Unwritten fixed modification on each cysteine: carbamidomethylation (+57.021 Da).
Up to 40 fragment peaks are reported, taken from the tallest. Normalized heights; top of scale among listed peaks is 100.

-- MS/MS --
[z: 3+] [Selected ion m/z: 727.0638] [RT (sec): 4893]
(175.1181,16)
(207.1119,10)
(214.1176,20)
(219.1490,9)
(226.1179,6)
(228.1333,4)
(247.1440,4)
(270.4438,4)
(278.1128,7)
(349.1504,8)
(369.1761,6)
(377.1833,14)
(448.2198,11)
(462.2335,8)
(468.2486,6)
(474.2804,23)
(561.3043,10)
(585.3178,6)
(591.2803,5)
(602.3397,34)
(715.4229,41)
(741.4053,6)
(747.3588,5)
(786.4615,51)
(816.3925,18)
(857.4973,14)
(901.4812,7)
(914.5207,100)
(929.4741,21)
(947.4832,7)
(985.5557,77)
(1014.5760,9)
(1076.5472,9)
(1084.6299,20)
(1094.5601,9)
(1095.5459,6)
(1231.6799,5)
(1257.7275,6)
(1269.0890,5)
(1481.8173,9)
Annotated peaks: y_1 +R at 175.12, y_3 +WL at 474.28, y_4 +Q at 602.34, y_5 +I at 715.42, y_6 +A at 786.46, y_7 +A at 857.50, y_8 +G at 914.52, y_9 +A at 985.56, y_10 +V at 1084.63, y_11 +F at 1231.68, b_2 +VN at 214.12, b_3 +Y at 377.18, b_4 +A at 448.22, b_5 +L at 561.30, b_7 +EG at 747.36, b_9 +SI at 947.48, b_10 +F at 1094.56, y_4-NH3 at 585.32, b_8-H2O at 816.39, b_9-H2O at 929.47, b_10-H2O at 1076.55, int(FV-CO) at 219.15, int(VAG) at 228.13, int(FV) at 247.14, int(NY) at 278.11, int(NYA) at 349.15, int(NYAL) at 462.23
Putative peptide: VNYALEGSIFVAGAAIQWLR selected as M+1
Conf.: high, 90%
Chemical formula: C102H156N26O27
Monoisotopic mass: 2177.1633 Da
Intensity explained: 87%
Residues whose order the peaks leave open: V1-N2, E6-G7, S8-I9, W18-L19

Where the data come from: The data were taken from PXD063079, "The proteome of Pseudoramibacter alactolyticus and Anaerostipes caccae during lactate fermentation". Species in the dataset: Anaerostipes caccae and Pseudoramibacter alactolyticus. Sample details: material: cells; time: mid-exponential phase. Enzyme used for proteolysis: trypsin. How were the spectra acquired? On Q Exactive, using HCD.